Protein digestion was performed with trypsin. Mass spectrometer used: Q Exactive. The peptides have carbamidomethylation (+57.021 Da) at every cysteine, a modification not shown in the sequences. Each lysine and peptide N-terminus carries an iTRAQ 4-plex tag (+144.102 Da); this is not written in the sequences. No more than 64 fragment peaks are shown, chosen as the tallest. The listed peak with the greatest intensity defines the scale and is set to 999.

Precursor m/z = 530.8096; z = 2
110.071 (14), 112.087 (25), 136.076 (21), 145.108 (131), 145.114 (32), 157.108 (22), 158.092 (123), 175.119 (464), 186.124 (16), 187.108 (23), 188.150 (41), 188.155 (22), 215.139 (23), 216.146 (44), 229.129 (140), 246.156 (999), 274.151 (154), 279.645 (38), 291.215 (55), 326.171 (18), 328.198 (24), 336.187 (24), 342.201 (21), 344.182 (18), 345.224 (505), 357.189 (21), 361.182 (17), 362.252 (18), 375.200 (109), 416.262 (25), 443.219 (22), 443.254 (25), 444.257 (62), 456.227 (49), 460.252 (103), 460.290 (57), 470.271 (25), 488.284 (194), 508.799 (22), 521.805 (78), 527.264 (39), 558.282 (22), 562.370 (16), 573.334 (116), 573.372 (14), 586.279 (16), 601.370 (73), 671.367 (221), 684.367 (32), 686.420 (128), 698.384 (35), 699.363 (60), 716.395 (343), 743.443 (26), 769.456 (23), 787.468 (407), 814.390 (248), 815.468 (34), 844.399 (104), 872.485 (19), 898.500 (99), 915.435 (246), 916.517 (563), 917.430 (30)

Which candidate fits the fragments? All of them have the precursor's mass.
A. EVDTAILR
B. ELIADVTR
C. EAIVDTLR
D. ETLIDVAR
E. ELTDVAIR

D: ETLIDVAR. Matched b and y ion counts: 4 for A, 3 for B, 3 for C, 13 for D and 5 for E.

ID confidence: 99%
Labelled peaks: 175.119 -> y(1), 246.156 -> y(2), 345.224 -> y(3), 460.252 -> y(4), 573.334 -> y(5), 686.420 -> y(6), 787.468 -> y(7), 274.151 -> b(1), 375.200 -> b(2), 488.284 -> b(3), 601.370 -> b(4), 716.395 -> b(5), 815.468 -> b(6), 157.108 -> y(1)-H2O, 158.092 -> y(1)-NH3, 229.129 -> y(2)-NH3, 328.198 -> y(3)-NH3, 769.456 -> y(7)-H2O, 357.189 -> b(2)-H2O, 470.271 -> b(3)-H2O, 698.384 -> b(5)-H2O, 460.290 -> a(3), 573.372 -> a(4), 521.805 -> parent-H2O^2+, 215.139 -> internal-TL, 342.201 -> internal-LID, 112.087 -> imm R-NH3, 145.108 -> cleaved tag